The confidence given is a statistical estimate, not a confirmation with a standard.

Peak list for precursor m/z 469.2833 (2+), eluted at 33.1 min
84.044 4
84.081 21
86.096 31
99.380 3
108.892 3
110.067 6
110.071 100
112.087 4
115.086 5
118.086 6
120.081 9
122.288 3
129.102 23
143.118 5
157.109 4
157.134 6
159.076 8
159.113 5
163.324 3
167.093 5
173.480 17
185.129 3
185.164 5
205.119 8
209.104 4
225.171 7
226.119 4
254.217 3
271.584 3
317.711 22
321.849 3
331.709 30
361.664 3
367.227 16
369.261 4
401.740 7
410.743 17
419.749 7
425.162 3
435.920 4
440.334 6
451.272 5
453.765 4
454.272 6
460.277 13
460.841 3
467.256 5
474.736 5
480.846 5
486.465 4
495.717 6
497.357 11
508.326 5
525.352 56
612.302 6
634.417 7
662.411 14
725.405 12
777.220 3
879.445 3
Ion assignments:
86.096  immonium L/I
110.071  immonium H
112.087  immonium R-NH3
118.086  y1
159.076  internal AS
205.119  y2
209.104  internal HA
331.709  b6^2
367.227  b7^2
369.261  b3
401.740  b8-H2O^2
410.743  b8^2
460.277  precursor-H2O^2
497.357  a5
508.326  b5-NH3
525.352  b5
634.417  a6
662.411  b6
Call: RLVVGHASV
Probability: 98%
Formula: C41H72N14O11 | Mass error: +1.6 ppm | Intensity explained: 57% | Bonds covered: 5 of 8 | Precursor neutral mass: 936.552 Da | Order not shown by the fragments: R1-V3, V4-G5

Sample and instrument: Sample origin: Homo sapiens. Sample details: run type: fraction series; strain: SK-N-MC expressing HLA-A*02:01; material: cells; health: Ewing sarcoma; treatment: interferon gamma; dose: 100 IU/mL; time: 24 h; extract: HLA class I peptides (bb7.2 immunoprecipitation); fraction: 4. Digestion enzyme: none used. For these measurements the instrument was Orbitrap Fusion and fragmentation was done by HCD.